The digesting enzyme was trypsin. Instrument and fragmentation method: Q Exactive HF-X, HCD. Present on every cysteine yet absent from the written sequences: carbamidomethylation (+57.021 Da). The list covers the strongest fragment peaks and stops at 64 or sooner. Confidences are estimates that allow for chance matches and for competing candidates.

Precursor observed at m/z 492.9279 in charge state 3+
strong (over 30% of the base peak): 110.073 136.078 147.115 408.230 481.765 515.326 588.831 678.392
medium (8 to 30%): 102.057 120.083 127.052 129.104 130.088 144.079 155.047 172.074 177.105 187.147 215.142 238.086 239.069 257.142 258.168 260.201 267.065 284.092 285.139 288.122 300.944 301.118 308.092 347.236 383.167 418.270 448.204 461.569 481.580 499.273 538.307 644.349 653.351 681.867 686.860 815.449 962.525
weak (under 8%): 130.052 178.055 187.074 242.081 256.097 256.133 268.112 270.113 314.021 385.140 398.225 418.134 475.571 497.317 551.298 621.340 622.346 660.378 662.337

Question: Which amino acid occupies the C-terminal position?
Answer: The residue is lysine (K).

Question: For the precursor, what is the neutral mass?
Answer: Mass (neutral) 1475.762 Da, computed as (m/z − 1.00728) × 3.

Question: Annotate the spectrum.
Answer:
- y5, 515.33
- y8++, 481.77
- y6, 678.39
- y10++, 588.83
- y7++, 408.23
- immonium Y, 136.08
- y1, 147.12
- immonium H, 110.07
- FH internal, 285.14
- TI-CO internal, 187.15
- y7, 815.45
- y8, 962.53
- y1-H2O, 129.10
- b2, 172.07
- y12++, 681.87
- y9++, 538.31
- b2-NH3, 155.05
- y1-NH3, 130.09
- immonium F, 120.08
- y3, 347.24
- TI internal, 215.14
- y11-H2O++, 644.35
- FHY internal, 448.20
- immonium E, 102.06
- GET internal, 288.12
- a2, 144.08
- y5++, 258.17
- b3, 301.12
- FH-CO internal, 257.14
- y2, 260.20
- b3-NH3, 284.09
- y4, 418.27
- TIFH internal, 499.27
- y11++, 653.35
- GET-H2O internal, 270.11
- GE internal, 187.07
- y5-H2O, 497.32
- y6-H2O, 660.38
- IFH internal, 398.23
- PAS internal, 256.13
- b4-NH3, 385.14

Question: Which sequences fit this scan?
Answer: NGETIFHYPASLK
Confidence: 99%
Alternative assignments: none

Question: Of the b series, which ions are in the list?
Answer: b2 and b3.

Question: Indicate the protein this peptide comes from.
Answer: Adenylosuccinate synthetase (purA, A0A2R8A4T9, Carnobacterium divergens), residues 349 to 361.

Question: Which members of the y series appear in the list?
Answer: y1, y2, y3, y4, y5, y6, y7, y8, y9, y10, y11 and y12.

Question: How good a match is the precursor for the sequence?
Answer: The error is +14.2 ppm, given a calculated m/z of 492.9209.